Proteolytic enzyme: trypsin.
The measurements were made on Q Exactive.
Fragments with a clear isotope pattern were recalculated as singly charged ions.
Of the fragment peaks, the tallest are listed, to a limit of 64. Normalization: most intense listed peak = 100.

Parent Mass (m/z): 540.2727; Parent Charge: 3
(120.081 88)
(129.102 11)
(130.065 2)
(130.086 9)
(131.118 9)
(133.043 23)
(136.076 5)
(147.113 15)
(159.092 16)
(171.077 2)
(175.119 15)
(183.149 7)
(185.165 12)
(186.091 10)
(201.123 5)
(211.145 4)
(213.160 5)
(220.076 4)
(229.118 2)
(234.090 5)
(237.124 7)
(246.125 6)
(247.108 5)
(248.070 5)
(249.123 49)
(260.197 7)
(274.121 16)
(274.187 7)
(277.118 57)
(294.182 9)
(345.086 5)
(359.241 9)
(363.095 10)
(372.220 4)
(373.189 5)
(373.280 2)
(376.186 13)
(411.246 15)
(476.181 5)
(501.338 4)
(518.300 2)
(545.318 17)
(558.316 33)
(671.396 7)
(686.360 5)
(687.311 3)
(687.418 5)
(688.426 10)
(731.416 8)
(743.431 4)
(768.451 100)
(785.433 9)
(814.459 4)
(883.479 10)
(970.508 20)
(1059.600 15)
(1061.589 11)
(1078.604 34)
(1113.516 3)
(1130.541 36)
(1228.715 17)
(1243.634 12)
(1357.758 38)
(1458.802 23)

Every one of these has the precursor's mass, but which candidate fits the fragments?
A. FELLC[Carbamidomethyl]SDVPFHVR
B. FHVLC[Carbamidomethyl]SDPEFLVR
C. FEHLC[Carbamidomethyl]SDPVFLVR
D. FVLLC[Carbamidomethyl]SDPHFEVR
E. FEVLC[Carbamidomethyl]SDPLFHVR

E; FEVLC[Carbamidomethyl]SDPLFHVR.

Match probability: 99%
Explained peaks: imm F (120.081), imm C(cam) (133.043), y1 (175.119), int(PL-CO) (183.149), int(VL-CO) (185.165), int(EV-CO) (201.123), int(PL) (211.145), int(VL) (213.160), int(C[Carbamidomethyl]S-CO) (220.076), int(EV) (229.118), int(LC[Carbamidomethyl]-CO) (246.125), int(C[Carbamidomethyl]S) (248.070), a2 (249.123), int(LC[Carbamidomethyl]) (274.121), y2 (274.187), b2 (277.118), int(C[Carbamidomethyl]SD-H2O) (345.086), int(C[Carbamidomethyl]SD) (363.095), int(VLC[Carbamidomethyl]) (373.189), b3 (376.186), y3 (411.246), int(LC[Carbamidomethyl]SD) (476.181), y4 (558.316), y5 (671.396), y6 (768.451), y7 (883.479), y8 (970.508), y9-NH3 (1113.516), y9 (1130.541), y10 (1243.634)